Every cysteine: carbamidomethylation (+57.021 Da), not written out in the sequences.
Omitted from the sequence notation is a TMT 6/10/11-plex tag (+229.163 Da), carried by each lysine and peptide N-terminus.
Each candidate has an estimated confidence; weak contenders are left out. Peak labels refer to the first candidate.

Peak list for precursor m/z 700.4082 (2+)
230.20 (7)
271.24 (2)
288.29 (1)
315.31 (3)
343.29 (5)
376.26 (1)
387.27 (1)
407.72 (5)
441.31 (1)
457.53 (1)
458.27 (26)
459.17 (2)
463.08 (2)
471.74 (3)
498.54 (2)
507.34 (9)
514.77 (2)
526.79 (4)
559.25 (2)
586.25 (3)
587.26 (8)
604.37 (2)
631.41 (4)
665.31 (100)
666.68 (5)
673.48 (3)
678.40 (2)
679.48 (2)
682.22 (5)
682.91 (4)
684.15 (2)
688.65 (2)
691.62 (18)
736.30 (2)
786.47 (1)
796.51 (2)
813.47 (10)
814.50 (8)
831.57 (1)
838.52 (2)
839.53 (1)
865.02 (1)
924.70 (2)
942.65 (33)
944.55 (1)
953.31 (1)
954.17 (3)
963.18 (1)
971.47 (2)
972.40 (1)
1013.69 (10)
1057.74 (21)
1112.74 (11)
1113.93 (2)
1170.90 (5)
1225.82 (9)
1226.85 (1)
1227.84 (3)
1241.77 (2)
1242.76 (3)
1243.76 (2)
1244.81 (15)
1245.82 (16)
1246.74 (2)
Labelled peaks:
586.25: y(5)
813.47: y(7) +NL
942.65: y(8) +E
1057.74: y(9) +D
343.29: b(1) +I
587.26: b(3) +DE
1013.69: b(7)
1112.74: b(8) +V
1225.82: b(9) +L
271.24: y(2)-NH3
315.31: a(1)
559.25: a(3)
673.48: a(4)
458.27: b(2) or y(4)
691.62: p-H2O++
1113.93: b(8) iso1
1226.85: b(9) iso1
Peptide: IDENLQAVLR (confidence 0.99)
Chemical formula: C58[13C]4H107N16[15N]O19 | Monoisotopic mass: 1398.8034 Da | Error: -1.1 ppm | Intensity explained: 41% | Cleavages seen: 7 of 9 | Species: Paratrimastix pyriformis | Order not shown by the fragments: N4-L5, Q6-A7

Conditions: Organism: Paratrimastix pyriformis. Experimental condition: material: cells; tmt channels: differential centrifugation subcellular fractions (LOPIT). Proteins were subjected to digestion with trypsin. How were the spectra acquired? On Orbitrap Fusion, using CID. Fragments were measured at unit resolution, so match them within 0.5 m/z.